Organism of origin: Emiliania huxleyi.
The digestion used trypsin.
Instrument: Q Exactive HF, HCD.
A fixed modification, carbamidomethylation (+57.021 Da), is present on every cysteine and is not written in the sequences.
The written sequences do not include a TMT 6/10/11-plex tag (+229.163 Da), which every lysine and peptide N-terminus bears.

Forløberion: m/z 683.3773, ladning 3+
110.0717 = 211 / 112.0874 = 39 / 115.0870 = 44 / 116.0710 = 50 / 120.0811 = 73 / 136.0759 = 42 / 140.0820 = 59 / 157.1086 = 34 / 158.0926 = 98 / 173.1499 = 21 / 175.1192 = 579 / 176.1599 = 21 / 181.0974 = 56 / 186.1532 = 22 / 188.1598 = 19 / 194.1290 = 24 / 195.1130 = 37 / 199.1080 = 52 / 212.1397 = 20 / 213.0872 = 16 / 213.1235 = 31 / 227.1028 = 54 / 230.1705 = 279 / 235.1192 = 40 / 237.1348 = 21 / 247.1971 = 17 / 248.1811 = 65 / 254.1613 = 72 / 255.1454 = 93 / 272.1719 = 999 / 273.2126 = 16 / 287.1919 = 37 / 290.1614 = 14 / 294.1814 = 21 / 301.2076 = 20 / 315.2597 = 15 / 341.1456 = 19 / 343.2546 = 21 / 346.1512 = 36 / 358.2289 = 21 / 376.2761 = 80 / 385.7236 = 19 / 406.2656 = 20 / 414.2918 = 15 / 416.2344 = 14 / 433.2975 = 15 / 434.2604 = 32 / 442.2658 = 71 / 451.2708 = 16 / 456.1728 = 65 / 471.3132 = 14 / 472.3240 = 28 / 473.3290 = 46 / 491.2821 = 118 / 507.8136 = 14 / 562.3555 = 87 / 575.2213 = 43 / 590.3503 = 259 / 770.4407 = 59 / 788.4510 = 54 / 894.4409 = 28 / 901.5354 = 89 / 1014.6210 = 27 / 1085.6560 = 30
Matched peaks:
272.1719 → y2
175.1192 → y1
230.1705 → whole tag
590.3503 → b4
110.0717 → immonium H
491.2821 → b3
158.0926 → y1-NH3
255.1454 → y2-NH3
901.5354 → b7
562.3555 → a4
120.0811 → immonium F
254.1613 → y2-H2O
456.1728 → PEND internal
770.4407 → b6-H2O
181.0974 → PT-H2O internal
227.1028 → PE internal
788.4510 → b6
199.1080 → PT internal
235.1192 → HP internal
112.0874 → immonium R-NH3
287.1919 → b1
157.1086 → y1-H2O
434.2604 → b2
1085.6560 → b9
1014.6210 → b8
237.1348 → VH internal
406.2656 → a2
341.1456 → PEN internal
213.0872 → DP internal
Leading candidate: GFGVPTLIAVHPENDPR, probability 0.99
Formula: C90[13C]4H147N24[15N]O26 | Cleavages seen: 10 of 16 | Precursor neutral mass: 2047.110 Da